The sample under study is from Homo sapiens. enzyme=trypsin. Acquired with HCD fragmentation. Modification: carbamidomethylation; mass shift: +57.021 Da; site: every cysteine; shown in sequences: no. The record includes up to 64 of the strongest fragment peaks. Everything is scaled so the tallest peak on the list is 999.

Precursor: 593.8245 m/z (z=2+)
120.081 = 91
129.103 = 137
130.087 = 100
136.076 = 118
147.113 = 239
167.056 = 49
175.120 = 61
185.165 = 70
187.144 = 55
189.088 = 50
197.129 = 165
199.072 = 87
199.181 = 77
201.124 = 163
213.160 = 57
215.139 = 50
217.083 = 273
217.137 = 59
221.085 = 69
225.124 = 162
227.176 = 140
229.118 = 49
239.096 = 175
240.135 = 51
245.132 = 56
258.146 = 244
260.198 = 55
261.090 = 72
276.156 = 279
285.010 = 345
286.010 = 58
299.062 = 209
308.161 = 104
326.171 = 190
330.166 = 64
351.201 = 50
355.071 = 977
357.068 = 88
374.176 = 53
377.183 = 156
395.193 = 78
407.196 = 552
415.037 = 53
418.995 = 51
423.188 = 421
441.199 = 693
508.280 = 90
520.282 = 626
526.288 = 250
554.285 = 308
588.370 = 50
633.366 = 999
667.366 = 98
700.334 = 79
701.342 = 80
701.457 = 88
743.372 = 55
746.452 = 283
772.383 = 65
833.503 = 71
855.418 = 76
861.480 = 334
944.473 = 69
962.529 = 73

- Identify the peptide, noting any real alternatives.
  [Gln->pyro-Glu]-QLTDILLMEK
Assignment confidence: very strong

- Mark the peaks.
  147.11	y1
276.16	y2
407.20	y3
520.28	y4
633.37	y5
746.45	y6
861.48	y7
962.53	y8
225.12	b2
326.17	b3
441.20	b4
554.29	b5
667.37	b6
129.10	y1-H2O
130.09	y1-NH3
258.15	y2-H2O
308.16	b3-H2O
423.19	b4-H2O
197.13	a2
526.29	a5
187.14	internal-LT-CO
189.09	internal-TD-CO
199.07	internal-TD-H2O
199.18	internal-IL-CO
201.12	internal-DI-CO
215.14	internal-LT
217.08	internal-TD
217.14	internal-LM-CO
227.18	internal-IL
229.12	internal-DI
245.13	internal-LM
261.09	internal-ME
330.17	internal-LTD
374.18	internal-LME